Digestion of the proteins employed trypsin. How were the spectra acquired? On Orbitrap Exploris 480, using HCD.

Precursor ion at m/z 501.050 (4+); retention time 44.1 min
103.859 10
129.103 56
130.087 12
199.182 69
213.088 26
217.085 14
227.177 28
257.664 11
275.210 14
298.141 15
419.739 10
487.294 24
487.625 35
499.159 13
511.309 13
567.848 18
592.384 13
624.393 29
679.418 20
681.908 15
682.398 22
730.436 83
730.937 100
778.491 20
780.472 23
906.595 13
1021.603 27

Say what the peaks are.
  730.937 y13 2+ iso1
  730.436 y13 2+
  199.182 a2
  129.103 y1-H2O
  487.625 y13 3+ iso1
  624.393 y11 2+
  227.177 b2
  1021.603 y9
  213.088 int. PD
  487.294 y13 3+
  778.491 y7
  679.418 y6
  567.848 y10 2+
  681.908 y12 2+
  275.210 y2
  217.085 int. DT
  592.384 y5
  906.595 y8
  511.309 y9 2+
  130.087 y1-NH3

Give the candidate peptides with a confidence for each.
1. IIDTVPDLIDKVSGLFKK, probability 99%

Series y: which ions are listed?
y2, y5, y6, y7, y8, y9, y10, y11, y12 and y13.

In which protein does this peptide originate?
Spore_ytfJ: sporulation protein YtfJ (DEACI_2572, A0A8S0X5Z0), residues 116 to 133.

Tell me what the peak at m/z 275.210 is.
m/z 275.210 = y2; the last 2 residues (KK), charge 1+.